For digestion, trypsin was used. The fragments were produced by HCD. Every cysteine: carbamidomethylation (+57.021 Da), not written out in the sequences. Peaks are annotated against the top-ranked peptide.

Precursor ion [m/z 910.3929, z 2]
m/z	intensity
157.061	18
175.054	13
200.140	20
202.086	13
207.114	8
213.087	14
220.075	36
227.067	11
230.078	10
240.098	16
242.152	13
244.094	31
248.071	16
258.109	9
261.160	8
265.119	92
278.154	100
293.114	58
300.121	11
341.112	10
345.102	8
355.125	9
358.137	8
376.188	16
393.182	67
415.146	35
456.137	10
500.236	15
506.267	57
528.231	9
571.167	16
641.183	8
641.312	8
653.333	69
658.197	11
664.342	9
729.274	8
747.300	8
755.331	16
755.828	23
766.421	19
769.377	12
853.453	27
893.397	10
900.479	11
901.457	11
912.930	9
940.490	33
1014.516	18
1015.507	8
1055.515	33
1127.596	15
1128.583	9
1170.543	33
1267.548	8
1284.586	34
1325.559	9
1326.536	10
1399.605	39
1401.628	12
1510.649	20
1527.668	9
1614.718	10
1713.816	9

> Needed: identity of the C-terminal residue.
Lysine, K.

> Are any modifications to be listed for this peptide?
Nope.

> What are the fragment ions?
[(278.154, "y2 +MK"), (393.182, "y3 +D"), (506.267, "y4 +L"), (653.333, "y5 +F"), (766.421, "y6 +L"), (853.453, "y7 +S"), (940.490, "y8 +S"), (1055.515, "y9 +D"), (1170.543, "y10 +D"), (1284.586, "y11 +N"), (1399.605, "y12 +D"), (1527.668, "y13 +Q"), (293.114, "b2 +YE"), (1267.548, "y11-NH3"), (1510.649, "y13-NH3"), (755.331, "y13-H2O++"), (755.828, "y13-NH3++"), (265.119, "a2"), (230.078, "int DN"), (240.098, "int EQ-H2O"), (244.094, "int QD"), (258.109, "int EQ"), (261.160, "int LF"), (358.137, "int QDN"), (376.188, "int FLD")]

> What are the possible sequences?
YEQDNDDSSLFLDMK
Chance of being right: 99%

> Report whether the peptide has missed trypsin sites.
Zero.

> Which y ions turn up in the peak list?
y2, y3, y4, y5, y6, y7, y8, y9, y10, y11, y12 and y13.

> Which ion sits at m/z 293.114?
m/z 293.114 is assigned as b2, that is, the first 2 residues (YE), charge 1+.